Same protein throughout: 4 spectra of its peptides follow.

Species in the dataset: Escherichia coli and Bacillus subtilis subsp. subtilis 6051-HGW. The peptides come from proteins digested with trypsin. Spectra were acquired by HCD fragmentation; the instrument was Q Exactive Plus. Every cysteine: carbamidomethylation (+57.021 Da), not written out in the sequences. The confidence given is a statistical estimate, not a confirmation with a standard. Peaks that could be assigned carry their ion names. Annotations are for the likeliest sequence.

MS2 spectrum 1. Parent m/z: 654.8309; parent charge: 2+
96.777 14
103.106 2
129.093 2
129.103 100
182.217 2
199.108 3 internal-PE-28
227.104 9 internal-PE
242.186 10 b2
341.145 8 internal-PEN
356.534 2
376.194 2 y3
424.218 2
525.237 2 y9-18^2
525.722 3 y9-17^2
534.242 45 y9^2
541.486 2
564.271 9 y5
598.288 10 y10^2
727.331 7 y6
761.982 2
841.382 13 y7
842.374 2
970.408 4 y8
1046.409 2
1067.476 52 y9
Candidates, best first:
  IKPENYSTSNR (prob. 99%)

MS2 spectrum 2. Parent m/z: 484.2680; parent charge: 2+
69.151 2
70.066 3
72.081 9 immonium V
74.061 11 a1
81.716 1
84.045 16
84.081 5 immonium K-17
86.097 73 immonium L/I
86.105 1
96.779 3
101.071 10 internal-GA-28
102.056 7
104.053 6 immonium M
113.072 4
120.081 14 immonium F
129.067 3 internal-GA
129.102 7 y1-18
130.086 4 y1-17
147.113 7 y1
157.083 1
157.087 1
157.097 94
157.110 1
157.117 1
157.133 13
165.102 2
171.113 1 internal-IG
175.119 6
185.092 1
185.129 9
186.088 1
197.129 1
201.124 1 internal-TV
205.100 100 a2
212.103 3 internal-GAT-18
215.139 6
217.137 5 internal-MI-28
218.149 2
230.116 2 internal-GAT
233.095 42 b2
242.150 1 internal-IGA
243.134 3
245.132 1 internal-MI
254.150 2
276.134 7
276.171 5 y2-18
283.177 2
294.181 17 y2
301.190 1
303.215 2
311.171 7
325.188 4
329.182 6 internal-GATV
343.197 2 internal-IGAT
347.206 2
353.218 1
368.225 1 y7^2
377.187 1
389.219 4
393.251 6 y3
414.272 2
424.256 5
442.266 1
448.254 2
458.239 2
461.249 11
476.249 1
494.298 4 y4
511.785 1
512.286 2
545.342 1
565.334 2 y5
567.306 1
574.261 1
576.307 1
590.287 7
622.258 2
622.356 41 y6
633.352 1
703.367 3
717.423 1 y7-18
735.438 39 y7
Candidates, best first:
  TMIGATVFK (prob. 99%)

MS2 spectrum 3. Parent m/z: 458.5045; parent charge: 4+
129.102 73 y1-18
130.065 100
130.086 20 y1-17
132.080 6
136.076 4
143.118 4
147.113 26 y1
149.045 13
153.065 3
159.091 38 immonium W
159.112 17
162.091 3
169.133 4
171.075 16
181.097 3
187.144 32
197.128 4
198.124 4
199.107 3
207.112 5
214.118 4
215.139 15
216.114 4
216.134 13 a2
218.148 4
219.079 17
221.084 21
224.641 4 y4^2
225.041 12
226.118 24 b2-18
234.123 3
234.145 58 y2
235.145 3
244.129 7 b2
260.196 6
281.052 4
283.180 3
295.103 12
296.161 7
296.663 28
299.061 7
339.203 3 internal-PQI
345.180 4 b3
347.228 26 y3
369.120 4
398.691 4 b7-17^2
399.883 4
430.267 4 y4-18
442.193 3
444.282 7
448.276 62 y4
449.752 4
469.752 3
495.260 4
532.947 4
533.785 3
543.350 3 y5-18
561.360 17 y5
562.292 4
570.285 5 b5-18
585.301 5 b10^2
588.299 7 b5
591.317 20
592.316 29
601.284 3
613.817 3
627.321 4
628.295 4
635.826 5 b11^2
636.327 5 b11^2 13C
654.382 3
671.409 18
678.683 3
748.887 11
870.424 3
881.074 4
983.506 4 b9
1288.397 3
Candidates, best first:
  KDTKDPQIGWTLTLSK (prob. 99%)

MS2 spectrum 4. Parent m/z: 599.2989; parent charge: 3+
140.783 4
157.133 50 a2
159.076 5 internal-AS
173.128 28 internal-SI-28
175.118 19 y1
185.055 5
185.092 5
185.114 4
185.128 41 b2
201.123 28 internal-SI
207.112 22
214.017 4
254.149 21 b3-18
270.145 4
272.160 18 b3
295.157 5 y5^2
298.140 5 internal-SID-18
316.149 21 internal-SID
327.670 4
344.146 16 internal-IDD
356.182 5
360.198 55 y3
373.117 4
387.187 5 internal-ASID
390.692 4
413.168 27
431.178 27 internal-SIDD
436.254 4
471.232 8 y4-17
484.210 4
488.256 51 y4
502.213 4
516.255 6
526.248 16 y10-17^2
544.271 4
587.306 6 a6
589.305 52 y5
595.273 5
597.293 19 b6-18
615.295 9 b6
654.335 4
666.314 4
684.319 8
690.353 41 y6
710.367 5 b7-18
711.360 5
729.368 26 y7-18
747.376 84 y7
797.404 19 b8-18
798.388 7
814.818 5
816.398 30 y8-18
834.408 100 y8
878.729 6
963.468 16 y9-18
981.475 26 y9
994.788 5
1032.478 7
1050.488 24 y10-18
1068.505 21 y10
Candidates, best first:
  IASIDDLSFSGTTQGQR (prob. 99%)

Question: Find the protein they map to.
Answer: Amidase enhancer (lytB, Q02113, Bacillus subtilis).

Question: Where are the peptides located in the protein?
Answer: IKPENYSTSNR (377-387), KDTKDPQIGWTLTLSK (525-540), IASIDDLSFSGTTQGQR (588-604), TMIGATVFK (640-648).

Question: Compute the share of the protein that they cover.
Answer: 53 of the 705 residues, or 8%.